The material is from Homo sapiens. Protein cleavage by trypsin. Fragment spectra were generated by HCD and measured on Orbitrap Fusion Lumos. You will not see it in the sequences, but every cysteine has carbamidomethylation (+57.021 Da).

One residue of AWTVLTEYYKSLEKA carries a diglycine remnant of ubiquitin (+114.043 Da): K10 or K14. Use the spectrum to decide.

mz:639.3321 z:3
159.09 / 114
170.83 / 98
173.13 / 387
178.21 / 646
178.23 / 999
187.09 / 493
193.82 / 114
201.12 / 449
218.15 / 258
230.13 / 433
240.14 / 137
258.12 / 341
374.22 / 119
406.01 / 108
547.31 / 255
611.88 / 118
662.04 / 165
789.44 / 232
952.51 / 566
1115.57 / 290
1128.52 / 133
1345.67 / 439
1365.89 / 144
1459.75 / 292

The site is K10, and the peptide is written AWTVLTEYYK[+114.0429]SLEKA. The evidence from y(2) at 218.15 and y(5) at 547.31 fits K10 and not K14.

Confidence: secure, 98%
Peak annotations: 218.15 is y(2), 547.31 is y(5), 789.44 is y(6), 952.51 is y(7), 1115.57 is y(8), 1345.67 is y(10), 258.12 is b(2), 201.12 is y(2)-NH3, 230.13 is a(2), 159.09 is immonium W